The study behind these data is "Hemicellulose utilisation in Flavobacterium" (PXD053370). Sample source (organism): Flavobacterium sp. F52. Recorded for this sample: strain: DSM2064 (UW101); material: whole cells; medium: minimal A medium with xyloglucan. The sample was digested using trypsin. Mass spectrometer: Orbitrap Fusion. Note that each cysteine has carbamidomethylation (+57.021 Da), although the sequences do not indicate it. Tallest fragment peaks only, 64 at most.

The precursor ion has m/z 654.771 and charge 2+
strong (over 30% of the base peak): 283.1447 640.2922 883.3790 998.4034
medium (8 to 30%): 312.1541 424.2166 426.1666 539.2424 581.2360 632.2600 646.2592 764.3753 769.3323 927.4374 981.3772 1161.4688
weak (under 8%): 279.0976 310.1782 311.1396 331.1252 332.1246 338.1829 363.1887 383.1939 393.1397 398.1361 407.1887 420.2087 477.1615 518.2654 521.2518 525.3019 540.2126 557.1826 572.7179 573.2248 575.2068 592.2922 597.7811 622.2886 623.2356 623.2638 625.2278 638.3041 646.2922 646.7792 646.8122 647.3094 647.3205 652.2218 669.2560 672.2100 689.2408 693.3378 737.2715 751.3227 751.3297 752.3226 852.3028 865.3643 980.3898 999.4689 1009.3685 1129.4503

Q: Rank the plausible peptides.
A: {"FYDNETDNYK": 0.99}

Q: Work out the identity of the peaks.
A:
310.1782 → y(2)
424.2166 → y(3)
539.2424 → y(4)
640.2922 → y(5)
769.3323 → y(6)
883.3790 → y(7)
998.4034 → y(8)
1161.4688 → y(9)
581.2360 → y(9)^2+
311.1396 → b(2)
426.1666 → b(3)
540.2126 → b(4)
669.2560 → b(5)
407.1887 → y(3)-17
622.2886 → y(5)-18
623.2638 → y(5)-17
751.3227 → y(6)-18
752.3226 → y(6)-17
865.3643 → y(7)-18
980.3898 → y(8)-18
572.7179 → y(9)-17^2+
652.2218 → b(5)-17
981.3772 → b(8)-18
283.1447 → a(2)
646.2592 → precursor-17^2+
279.0976 → int(YD)
331.1252 → int(TDN)
393.1397 → int(YDN)
573.2248 → y(9)-17^2+ M+1

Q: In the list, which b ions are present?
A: b2, b3, b4 and b5.

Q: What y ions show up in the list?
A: y2, y3, y4, y5, y6, y7, y8 and y9.